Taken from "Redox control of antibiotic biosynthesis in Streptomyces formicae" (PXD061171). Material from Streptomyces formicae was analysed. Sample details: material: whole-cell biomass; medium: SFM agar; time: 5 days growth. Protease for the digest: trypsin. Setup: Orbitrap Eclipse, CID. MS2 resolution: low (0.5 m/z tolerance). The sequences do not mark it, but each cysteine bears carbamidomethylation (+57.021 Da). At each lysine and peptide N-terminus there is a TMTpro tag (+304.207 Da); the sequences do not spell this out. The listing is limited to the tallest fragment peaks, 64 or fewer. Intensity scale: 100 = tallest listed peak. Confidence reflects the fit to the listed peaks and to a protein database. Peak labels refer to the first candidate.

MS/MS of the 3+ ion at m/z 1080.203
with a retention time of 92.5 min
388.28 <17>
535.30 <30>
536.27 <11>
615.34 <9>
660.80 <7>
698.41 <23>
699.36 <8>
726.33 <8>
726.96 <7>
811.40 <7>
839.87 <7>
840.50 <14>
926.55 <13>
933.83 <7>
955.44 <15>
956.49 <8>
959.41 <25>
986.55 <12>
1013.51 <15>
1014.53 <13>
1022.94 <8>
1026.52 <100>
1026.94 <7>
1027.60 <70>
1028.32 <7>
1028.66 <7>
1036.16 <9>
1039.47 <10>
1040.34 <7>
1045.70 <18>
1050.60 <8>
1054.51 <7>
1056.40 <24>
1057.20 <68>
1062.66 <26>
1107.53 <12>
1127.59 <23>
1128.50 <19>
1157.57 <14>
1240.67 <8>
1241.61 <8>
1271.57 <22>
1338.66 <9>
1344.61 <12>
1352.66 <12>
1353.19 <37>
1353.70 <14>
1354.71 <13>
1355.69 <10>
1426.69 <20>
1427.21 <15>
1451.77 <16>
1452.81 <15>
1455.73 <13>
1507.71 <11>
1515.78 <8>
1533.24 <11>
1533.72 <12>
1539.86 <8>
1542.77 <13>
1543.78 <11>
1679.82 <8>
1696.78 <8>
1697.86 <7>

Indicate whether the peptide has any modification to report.
No, nothing to report.

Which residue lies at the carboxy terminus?
Arginine, written R.

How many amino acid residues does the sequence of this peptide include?
Its length is 29 residues.

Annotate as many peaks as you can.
[(388.28, "y4"), (535.30, "y5"), (698.41, "y6"), (811.40, "y7"), (926.55, "y8"), (1013.51, "y9"), (1127.59, "y10"), (1240.67, "y11"), (1354.71, "y12"), (1455.73, "y13"), (1542.77, "y14"), (986.55, "y19(2+)"), (1107.53, "y22(2+)"), (615.34, "b2"), (955.44, "b6"), (1026.52, "b7"), (1338.66, "b11"), (1451.77, "b12"), (1696.78, "b15"), (1056.40, "b19(2+)"), (1271.57, "b23(2+)"), (1352.66, "b24(2+)"), (1533.24, "b28(2+)"), (839.87, "b15-H2O(2+)"), (933.83, "b17-H2O(2+)"), (536.27, "y5 13C"), (699.36, "y6 13C"), (956.49, "b6 13C"), (1128.50, "y10 13C"), (1241.61, "y11 13C"), (1355.69, "y12 13C"), (1452.81, "b12 13C"), (1543.78, "y14 13C"), (1697.86, "b15 13C")]

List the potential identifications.
YFGPDAAPGSALSSASTNLNSDLYFGGVR, probability 99%

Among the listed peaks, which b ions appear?
b2, b6, b7, b11, b12, b15, b19, b23, b24 and b28.

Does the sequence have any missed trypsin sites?
Missed cleavages: none.

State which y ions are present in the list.
y4, y5, y6, y7, y8, y9, y10, y11, y12, y13, y14, y19 and y22.

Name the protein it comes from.
Penicillin amidase (KY5_7669c, A0A291QME1), residues 91 to 119.